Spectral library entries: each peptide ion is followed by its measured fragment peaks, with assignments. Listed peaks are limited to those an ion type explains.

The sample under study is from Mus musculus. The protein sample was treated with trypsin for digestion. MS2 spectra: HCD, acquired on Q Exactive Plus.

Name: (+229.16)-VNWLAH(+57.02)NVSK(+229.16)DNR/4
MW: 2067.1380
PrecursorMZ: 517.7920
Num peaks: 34
110.072 33 immonium H
112.087 6 immonium R-NH3
158.092 6 y1-NH3
159.092 43 immonium W
175.119 29 y1
230.170 62 whole tag
266.125 9 AH(+57.02) internal
272.135 25 y2-NH3
289.162 100 y2
301.243 9 a1
309.130 7 H(+57.02)N internal
329.238 19 b1
419.228 15 y8 3+
424.742 7 y5 2+
442.907 5 y9 3+
443.242 6 y9 3+ M+1
443.281 51 b2
474.277 7 y6 2+
504.284 11 b6 2+
513.537 7 parent-NH3 4+
531.299 19 y7 2+
560.323 5 SK(+229.16)D internal
561.303 7 b7 2+
594.001 22 b11 3+
601.365 21 a3
619.824 5 y8-NH3 2+
628.337 15 y8 2+
629.360 43 b3
655.342 5 y9-NH3 2+
659.391 5 VSK(+229.16)D internal
663.857 22 y9 2+
714.448 4 a4
742.444 22 b4
813.486 18 b5
Estimated confidence: highly likely

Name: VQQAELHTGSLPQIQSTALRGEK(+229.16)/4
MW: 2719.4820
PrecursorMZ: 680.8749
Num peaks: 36
101.071 16 immonium Q
110.071 67 immonium H
198.123 13 PQ-CO internal
200.102 11 QA internal
200.139 6 a2
201.086 7 AE internal
211.107 38 b2-NH3
226.118 52 PQ internal
228.134 54 b2
230.169 46 whole tag
239.113 19 HT internal
242.149 7 QI internal
251.149 16 LH internal
311.134 16 QAE-H2O internal
329.144 16 QAE internal
339.202 13 LPQ internal
356.192 8 b3
376.274 35 y1
502.307 10 y7 2+
519.635 14 y12 3+
545.823 36 y8 2+
562.338 18 y3
600.846 7 y9-H2O 2+
601.340 11 y9-NH3 2+
609.852 51 y9 2+
666.393 57 y10 2+
721.909 16 y11-NH3 2+
730.422 29 y11 2+
770.440 9 y12-NH3 2+
778.948 100 y12 2+
835.492 9 y13 2+
907.519 26 y15 2+
949.529 6 y16-NH3 2+
958.040 30 y16 2+
1026.568 7 y17 2+
1027.070 13 y17 2+ M+1
Estimated confidence: almost certain